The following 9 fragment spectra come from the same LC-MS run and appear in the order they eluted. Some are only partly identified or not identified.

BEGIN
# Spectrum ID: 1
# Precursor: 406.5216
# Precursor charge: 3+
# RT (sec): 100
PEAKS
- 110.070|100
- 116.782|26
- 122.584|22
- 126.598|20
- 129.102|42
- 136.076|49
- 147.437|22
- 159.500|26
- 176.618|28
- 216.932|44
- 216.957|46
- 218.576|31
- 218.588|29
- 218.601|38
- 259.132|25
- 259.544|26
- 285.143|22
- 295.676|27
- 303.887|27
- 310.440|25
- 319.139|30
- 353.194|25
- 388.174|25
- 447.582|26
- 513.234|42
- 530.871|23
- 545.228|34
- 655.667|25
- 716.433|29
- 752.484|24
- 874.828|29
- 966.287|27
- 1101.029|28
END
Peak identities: -
Putative IDs: none found

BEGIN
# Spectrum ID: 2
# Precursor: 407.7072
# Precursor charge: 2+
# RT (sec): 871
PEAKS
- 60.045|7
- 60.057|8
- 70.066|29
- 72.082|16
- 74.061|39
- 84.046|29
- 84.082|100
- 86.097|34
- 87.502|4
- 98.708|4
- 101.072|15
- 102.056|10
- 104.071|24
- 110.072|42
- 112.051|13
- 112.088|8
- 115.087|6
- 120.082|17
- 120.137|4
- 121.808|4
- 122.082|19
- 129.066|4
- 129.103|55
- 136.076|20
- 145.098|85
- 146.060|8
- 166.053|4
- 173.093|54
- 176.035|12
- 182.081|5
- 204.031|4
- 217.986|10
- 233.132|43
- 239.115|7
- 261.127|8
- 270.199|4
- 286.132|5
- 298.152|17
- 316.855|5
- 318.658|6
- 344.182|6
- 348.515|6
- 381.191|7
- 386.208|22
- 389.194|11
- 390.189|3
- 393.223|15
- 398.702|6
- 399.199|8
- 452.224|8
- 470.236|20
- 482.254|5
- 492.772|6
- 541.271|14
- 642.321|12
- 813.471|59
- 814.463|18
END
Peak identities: 298.152 (y3 +HAA) | 399.199 (y4 +T) | 470.236 (y5 +A) | 541.271 (y6 +A) | 642.321 (y7 +T) | 173.093 (b2 +TA) | 381.191 (y4-H2O) | 452.224 (y5-H2O) | 318.658 (b7-H2O++) | 74.061 (a1) | 145.098 (a2) | 398.702 (precursor-H2O++) | 110.072 (Imm-H)
Putative IDs:
  TATAATHAA (confidence 0.95)

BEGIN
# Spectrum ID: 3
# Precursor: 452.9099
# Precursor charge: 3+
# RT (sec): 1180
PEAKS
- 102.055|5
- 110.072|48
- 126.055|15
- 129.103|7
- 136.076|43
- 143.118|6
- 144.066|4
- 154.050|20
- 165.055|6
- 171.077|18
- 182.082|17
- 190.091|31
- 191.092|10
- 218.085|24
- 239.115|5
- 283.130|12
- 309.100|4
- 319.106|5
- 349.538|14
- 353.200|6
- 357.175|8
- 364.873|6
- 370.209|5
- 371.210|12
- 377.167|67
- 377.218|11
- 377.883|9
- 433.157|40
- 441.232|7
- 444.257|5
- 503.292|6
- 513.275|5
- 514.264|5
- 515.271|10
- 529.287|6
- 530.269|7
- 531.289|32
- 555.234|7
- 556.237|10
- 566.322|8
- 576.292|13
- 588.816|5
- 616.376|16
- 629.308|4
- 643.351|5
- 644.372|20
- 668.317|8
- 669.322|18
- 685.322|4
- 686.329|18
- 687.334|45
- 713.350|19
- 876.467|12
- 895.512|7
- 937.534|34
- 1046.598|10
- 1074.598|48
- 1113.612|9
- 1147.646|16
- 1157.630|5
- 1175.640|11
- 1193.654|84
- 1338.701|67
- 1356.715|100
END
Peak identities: -
Putative IDs: not identified

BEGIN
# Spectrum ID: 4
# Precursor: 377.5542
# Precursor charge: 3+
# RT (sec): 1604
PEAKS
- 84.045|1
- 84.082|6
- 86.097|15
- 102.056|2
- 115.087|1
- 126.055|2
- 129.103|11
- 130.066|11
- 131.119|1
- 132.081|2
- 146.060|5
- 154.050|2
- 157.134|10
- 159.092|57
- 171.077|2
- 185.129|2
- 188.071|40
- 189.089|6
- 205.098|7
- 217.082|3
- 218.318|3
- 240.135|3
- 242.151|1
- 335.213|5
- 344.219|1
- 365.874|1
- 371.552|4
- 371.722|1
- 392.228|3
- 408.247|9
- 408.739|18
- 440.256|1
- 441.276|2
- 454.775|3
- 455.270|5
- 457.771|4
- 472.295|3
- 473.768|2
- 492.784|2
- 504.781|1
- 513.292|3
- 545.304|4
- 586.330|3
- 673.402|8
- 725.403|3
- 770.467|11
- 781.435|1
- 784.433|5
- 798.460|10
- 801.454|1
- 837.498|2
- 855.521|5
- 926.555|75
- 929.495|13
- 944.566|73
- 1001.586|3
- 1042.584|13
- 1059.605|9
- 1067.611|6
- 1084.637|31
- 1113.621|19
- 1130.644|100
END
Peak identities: 205.098 (y1 +W) | 473.768 (y7++) | 1059.605 (y8 +L) | 185.129 (b2 +AL) | 335.213 (b6++) | 798.460 (b7 +E) | 926.555 (b8 +K) | 929.495 (y7-NH3) | 1042.584 (y8-NH3) | 781.435 (b7-NH3) | 454.775 (b8-H2O++) | 455.270 (b8-NH3++) | 157.134 (a2) | 770.467 (a7) | 371.552 (precursor-H2O+++) | 1130.644 (precursor) | 84.045 (Imm-E-H2O) | 84.082 (Imm-K-NH3) | 86.097 (Imm-L/I) | 102.056 (Imm-E) | 159.092 (Imm-W)
Putative IDs:
  ALRTAREKW (confidence 0.90)

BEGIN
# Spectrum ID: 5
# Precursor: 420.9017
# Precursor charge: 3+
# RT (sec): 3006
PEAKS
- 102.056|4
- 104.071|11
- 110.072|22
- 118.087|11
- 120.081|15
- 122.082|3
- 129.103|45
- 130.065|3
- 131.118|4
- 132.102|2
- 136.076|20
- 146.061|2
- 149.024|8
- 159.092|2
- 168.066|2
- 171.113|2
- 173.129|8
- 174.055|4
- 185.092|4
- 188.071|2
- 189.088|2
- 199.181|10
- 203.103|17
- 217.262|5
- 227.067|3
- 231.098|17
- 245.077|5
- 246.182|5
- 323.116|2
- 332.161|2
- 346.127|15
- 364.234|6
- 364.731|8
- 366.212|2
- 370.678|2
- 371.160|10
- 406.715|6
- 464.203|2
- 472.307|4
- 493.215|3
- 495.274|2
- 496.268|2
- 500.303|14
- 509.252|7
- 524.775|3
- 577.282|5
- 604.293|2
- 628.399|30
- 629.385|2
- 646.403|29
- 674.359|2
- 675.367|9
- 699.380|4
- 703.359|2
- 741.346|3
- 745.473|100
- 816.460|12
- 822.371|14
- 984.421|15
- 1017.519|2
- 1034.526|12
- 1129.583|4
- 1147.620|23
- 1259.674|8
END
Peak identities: -
Putative IDs: no reliable match

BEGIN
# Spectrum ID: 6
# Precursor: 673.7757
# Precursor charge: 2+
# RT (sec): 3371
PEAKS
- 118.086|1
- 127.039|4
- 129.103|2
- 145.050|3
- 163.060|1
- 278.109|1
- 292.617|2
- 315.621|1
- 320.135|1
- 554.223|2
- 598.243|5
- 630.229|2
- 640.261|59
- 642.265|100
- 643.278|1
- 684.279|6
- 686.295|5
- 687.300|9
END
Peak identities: -
Putative IDs: unassigned

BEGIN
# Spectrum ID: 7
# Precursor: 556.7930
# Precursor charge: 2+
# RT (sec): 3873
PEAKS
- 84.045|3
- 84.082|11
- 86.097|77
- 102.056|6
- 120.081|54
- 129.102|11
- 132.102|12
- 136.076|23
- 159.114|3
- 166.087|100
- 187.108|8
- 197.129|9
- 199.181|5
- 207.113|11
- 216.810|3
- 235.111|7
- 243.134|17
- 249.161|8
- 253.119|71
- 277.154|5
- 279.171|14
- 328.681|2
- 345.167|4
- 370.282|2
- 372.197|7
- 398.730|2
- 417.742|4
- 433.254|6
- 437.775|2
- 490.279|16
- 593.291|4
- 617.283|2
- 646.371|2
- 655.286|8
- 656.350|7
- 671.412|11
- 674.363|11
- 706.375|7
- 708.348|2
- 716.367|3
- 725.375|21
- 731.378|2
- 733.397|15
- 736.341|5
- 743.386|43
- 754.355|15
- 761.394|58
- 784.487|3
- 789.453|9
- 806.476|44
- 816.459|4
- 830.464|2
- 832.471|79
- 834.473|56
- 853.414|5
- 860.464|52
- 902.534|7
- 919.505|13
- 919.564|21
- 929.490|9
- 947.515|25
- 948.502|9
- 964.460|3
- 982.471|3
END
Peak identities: 166.087 (y1 +F) | 253.119 (y2 +S) | 433.254 (b3 +RLY) | 490.279 (b4 +G) | 674.363 (b6 +PS) | 761.394 (b7 +S) | 860.464 (b8 +V) | 235.111 (y2-H2O) | 656.350 (b6-H2O) | 328.681 (b6-H2O++) | 743.386 (b7-H2O) | 372.197 (b7-H2O++) | 929.490 (b9-H2O) | 646.371 (a6) | 733.397 (a7) | 832.471 (a8) | 159.114 (int SV-CO) | 187.108 (int SV) | 249.161 (int LY-CO) | 277.154 (int LY) | 86.097 (Imm-L/I) | 120.081 (Imm-F) | 136.076 (Imm-Y)
Putative IDs:
  RLYGPSSVSF (confidence 0.95)

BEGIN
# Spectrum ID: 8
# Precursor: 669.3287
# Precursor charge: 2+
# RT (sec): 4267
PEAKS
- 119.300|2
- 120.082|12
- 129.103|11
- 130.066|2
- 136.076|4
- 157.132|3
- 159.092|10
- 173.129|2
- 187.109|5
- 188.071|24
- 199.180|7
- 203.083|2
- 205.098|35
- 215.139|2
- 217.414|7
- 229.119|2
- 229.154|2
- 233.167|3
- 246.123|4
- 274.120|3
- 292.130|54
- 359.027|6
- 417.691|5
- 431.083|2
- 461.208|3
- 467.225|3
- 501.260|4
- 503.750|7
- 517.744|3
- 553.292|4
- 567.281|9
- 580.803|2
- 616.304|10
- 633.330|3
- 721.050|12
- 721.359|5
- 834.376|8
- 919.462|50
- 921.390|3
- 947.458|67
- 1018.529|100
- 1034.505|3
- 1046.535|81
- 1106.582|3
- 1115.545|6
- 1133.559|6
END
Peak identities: 205.098 (y1 +W) | 292.130 (y2 +S) | 834.376 (b6) | 417.691 (b6++) | 947.458 (b7 +L) | 1046.535 (b8 +V) | 1133.559 (b9 +S) | 567.281 (b9++) | 274.120 (y2-H2O) | 1115.545 (b9-H2O) | 919.462 (a7) | 1018.529 (a8) | 136.076 (Imm-Y) | 159.092 (Imm-W)
Putative IDs:
  HYSM(ox)WLLVSW (confidence 0.35)
  YQVRDPMRSW (confidence 0.20)
  something else (confidence 0.45)

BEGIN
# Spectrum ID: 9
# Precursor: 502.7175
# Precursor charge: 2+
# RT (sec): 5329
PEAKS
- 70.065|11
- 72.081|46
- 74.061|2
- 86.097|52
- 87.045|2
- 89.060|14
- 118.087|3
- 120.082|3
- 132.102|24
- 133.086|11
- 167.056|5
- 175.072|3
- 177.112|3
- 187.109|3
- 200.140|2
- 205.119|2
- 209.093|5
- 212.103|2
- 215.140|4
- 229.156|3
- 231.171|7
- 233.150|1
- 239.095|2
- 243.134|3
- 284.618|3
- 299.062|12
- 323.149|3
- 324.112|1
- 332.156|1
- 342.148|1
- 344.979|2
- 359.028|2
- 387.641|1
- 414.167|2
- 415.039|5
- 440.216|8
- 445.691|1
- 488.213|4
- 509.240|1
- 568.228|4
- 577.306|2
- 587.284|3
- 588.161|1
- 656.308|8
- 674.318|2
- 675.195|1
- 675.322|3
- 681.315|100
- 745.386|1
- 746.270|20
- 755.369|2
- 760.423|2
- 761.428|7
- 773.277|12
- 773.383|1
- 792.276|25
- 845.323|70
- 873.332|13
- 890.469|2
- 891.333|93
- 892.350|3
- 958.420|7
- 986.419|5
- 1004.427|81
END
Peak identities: -
Putative IDs: none found

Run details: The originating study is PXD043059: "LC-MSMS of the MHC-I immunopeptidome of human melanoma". In terms of species, the sample is from Homo sapiens. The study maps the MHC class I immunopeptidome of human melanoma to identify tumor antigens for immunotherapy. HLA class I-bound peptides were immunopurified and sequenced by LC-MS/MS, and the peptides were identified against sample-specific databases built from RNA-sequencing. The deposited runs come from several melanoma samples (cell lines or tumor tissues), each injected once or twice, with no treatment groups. A protease was not used on the sample before the peptides were measured. Measured on orbitrap.